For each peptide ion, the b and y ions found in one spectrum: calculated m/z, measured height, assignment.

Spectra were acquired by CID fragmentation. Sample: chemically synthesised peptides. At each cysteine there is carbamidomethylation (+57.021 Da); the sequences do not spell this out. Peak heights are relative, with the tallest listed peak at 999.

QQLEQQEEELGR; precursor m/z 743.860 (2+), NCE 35
988.469 <999> = y8
860.411 <763> = y7
474.267 <521> = y4
603.310 <515> = y5
1117.512 <501> = y9
732.352 <420> = y6
615.802 <410> = y10++
345.224 <410> = y3
1230.596 <361> = y10
232.140 <322> = y2
499.251 <105> = b4
1255.580 <98> = b10
559.260 <78> = y9++
257.124 <76> = b2
627.310 <76> = b5
1013.453 <67> = b8
370.208 <66> = b3
1142.496 <65> = b9
494.738 <55> = y8++
884.411 <42> = b7
679.831 <26> = y11++
755.368 <24> = b6
1312.602 <21> = b11
430.709 <10> = y7++
1358.655 <5> = y11

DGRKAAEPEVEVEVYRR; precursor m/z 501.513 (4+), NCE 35
638.338 <999> = y10++
425.895 <688> = y10+++
525.291 <257> = y8++
411.235 <158> = y6++
728.369 <158> = b7
468.909 <149> = y11+++
297.180 <105> = y4++
364.688 <96> = b7++
589.812 <85> = y9++
475.756 <75> = y7++
492.588 <63> = y12+++
477.736 <43> = b9++
591.791 <35> = b11++
457.252 <31> = b4
610.311 <30> = b16+++
705.847 <28> = b13++
599.326 <27> = b6
413.214 <27> = b8++
738.378 <27> = y12++
527.270 <23> = b10++
641.325 <21> = b12++
702.859 <20> = y11++
528.289 <20> = b5
350.529 <19> = y8+++
329.157 <18> = b3
175.119 <18> = y1
300.167 <16> = b6++
593.352 <14> = y4
470.900 <12> = b13+++
264.648 <11> = b5++
773.897 <11> = y13++
361.701 <11> = y5++
494.283 <10> = y3
275.812 <9> = b8+++
229.130 <9> = b4++
198.455 <7> = y4+++
274.492 <6> = y6+++
516.267 <6> = y13+++
331.220 <5> = y2
173.056 <5> = b2
821.463 <4> = y6
722.394 <4> = y5
558.277 <4> = b15+++
247.645 <4> = y3++
427.886 <3> = b12+++
755.381 <3> = b14++
393.544 <3> = y9+++
200.447 <2> = b6+++
954.464 <2> = b9
317.507 <2> = y7+++
165.082 <2> = b3++
165.433 <2> = y3+++
166.114 <1> = y2++
837.944 <1> = y14++
825.421 <1> = b8
950.505 <1> = y7
1049.574 <1> = y8
1053.532 <1> = b10
503.923 <1> = b14+++
153.089 <1> = b4+++
1178.616 <1> = y9
1182.575 <1> = b11

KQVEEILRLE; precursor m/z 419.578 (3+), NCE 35
530.330 <999> = y4
614.314 <664> = b5
322.211 <259> = y5++
364.203 <186> = b6++
727.398 <177> = b6
555.338 <163> = b9++
265.668 <156> = y4++
498.795 <113> = b8++
307.661 <110> = b5++
643.414 <105> = y5
485.272 <90> = b4
261.145 <73> = y2
356.229 <55> = b3
148.060 <33> = y1
386.732 <29> = y6++
243.140 <28> = b4++
257.161 <16> = b2
564.817 <15> = y9++
772.456 <15> = y6
129.084 <10> = b2++
451.253 <10> = y7++
500.787 <10> = y8++
209.126 <3> = y3++
417.246 <1> = y3
840.483 <1> = b7
996.584 <1> = b8

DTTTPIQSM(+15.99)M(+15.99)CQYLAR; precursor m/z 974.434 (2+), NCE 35
765.349 <999> = y12++
1191.495 <196> = y9
1529.691 <181> = y12
1319.554 <180> = y10
815.873 <164> = y13++
957.428 <107> = y7
1104.464 <75> = y8
866.397 <74> = y14++
810.393 <59> = y6
1702.712 <41> = b14
757.373 <40> = b7
522.303 <40> = y4
1773.749 <38> = b15
650.362 <38> = y5
1589.628 <33> = b13
916.921 <30> = y15++
359.240 <30> = y3
629.314 <21> = b6
1426.565 <19> = b12
660.281 <17> = y10++
1138.475 <15> = b10
1432.638 <13> = y11
419.177 <10> = b4
844.405 <9> = b8
1298.506 <7> = b11
516.230 <6> = b5
716.823 <4> = y11++
1630.739 <3> = y13
318.130 <1> = b3

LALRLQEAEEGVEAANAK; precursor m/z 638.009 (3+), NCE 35
603.310 <999> = y6
605.825 <859> = b11++
577.314 <842> = b10++
759.400 <592> = y8
655.359 <513> = b12++
790.918 <489> = b15++
719.880 <484> = b13++
474.267 <404> = y5
512.793 <306> = b9++
403.230 <287> = y4
332.193 <256> = y3
755.399 <245> = b14++
702.378 <239> = y7
847.939 <213> = b16++
888.442 <200> = y9
883.458 <182> = b17++
695.456 <130> = b6
824.499 <115> = b7
895.536 <112> = b8
448.272 <112> = b8++
1024.579 <89> = b9
864.450 <83> = y16++
609.286 <73> = y12++
1017.485 <73> = y10
567.398 <67> = b5
509.246 <66> = y10++
1210.643 <60> = b11
544.765 <55> = y11++
444.725 <54> = y9++
1153.621 <42> = b10
218.150 <32> = y2
454.314 <32> = b4
351.693 <31> = y7++
412.753 <28> = b7++
298.213 <26> = b3
729.857 <25> = y14++
348.232 <24> = b6++
673.315 <22> = y13++
899.968 <22> = y17++
807.908 <18> = y15++
302.158 <14> = y6++
1309.711 <10> = b12
1088.522 <9> = y11
1217.564 <8> = y12
185.128 <6> = b2
284.202 <4> = b5++
202.119 <2> = y4++

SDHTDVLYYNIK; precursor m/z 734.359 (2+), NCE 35
633.330 <999> = y10++
813.451 <535> = y6
1128.594 <486> = y9
700.366 <467> = y5
1027.546 <445> = y8
655.268 <325> = b6
768.352 <281> = b7
912.519 <280> = y7
537.303 <238> = y4
931.416 <216> = b8
556.200 <180> = b5
1094.479 <154> = b9
441.173 <117> = b4
1321.606 <109> = b11
1208.522 <103> = b10
340.125 <90> = b3
374.240 <74> = y3
661.307 <61> = b11++
690.843 <49> = y11++
260.197 <29> = y2
604.765 <15> = b10++
466.211 <9> = b8++
1265.652 <8> = y10
547.743 <7> = b9++
407.229 <5> = y6++

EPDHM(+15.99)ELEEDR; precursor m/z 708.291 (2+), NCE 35
643.770 <999> = y10++
537.730 <579> = y8++
595.243 <433> = y9++
419.188 <346> = y3
790.358 <253> = y6
290.146 <253> = y2
661.315 <235> = y5
937.393 <192> = y7
548.231 <180> = y4
1126.436 <179> = b9
1241.463 <176> = b10
563.721 <144> = b9++
1074.452 <101> = y8
331.161 <92> = y5++
755.266 <88> = b6
1286.532 <80> = y10
868.351 <62> = b7
499.200 <61> = b8++
997.393 <53> = b8
479.188 <44> = b4
313.616 <39> = b5++
1189.479 <30> = y9
621.235 <26> = b10++
469.200 <17> = y7++

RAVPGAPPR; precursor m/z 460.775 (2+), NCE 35
552.325 <999> = b6
594.336 <625> = y6
764.441 <387> = y8
440.262 <257> = y4
175.119 <223> = y1
369.224 <217> = y3
693.404 <178> = y7
746.431 <135> = b8
327.214 <127> = b3
297.672 <104> = y6++
424.267 <103> = b4
382.724 <98> = y8++
481.288 <93> = b5
497.283 <88> = y5
272.172 <64> = y2
649.378 <56> = b7
228.146 <48> = b2
325.193 <34> = b7++
347.206 <25> = y7++
373.719 <24> = b8++
276.666 <16> = b6++
241.148 <10> = b5++
220.634 <1> = y4++

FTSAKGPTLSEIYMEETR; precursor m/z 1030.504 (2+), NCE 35
1525.720 <999> = y13
1526.756 <516> = b14
1468.699 <432> = y12
1157.514 <311> = y9
827.411 <233> = y14++
906.446 <160> = y16++
828.356 <146> = y6
828.403 <146> = b15++
941.440 <118> = y7
862.930 <117> = y15++
592.309 <104> = b6
1270.598 <83> = y10
903.493 <82> = b9
1070.482 <78> = y8
535.287 <65> = b5
990.525 <59> = b10
665.292 <58> = y5
1232.652 <53> = b12
1653.815 <52> = y14
407.193 <36> = b4
1784.841 <35> = b16
956.970 <33> = y17++
1655.799 <30> = b15
1371.646 <29> = y11
405.209 <27> = y3
1119.568 <26> = b11
534.252 <22> = y4
1395.715 <21> = b13
790.409 <15> = b8
943.448 <12> = b17++
1885.889 <11> = b17
698.361 <11> = b13++
763.364 <10> = y13++
734.853 <10> = y12++
892.924 <6> = b16++
1811.884 <6> = y16
579.261 <5> = y9++
336.155 <5> = b3
686.327 <5> = y11++
689.362 <4> = b7
635.803 <3> = y10++
452.250 <2> = b9++
1724.852 <2> = y15
560.288 <2> = b11++

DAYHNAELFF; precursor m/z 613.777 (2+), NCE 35
531.238 <999> = b9++
914.400 <519> = b8
313.155 <231> = y2
1061.469 <225> = b9
801.316 <120> = b7
457.704 <116> = b8++
426.239 <49> = y3
672.274 <26> = b6
555.281 <18> = y4
487.194 <14> = b4
556.264 <6> = y9++
520.745 <5> = y8++
601.237 <4> = b5
401.162 <4> = b7++
1040.484 <4> = y8
740.361 <4> = y6
877.420 <3> = y7
350.135 <2> = b3
439.214 <1> = y7++
301.122 <1> = b5++
187.071 <1> = b2
626.318 <1> = y5
166.086 <1> = y1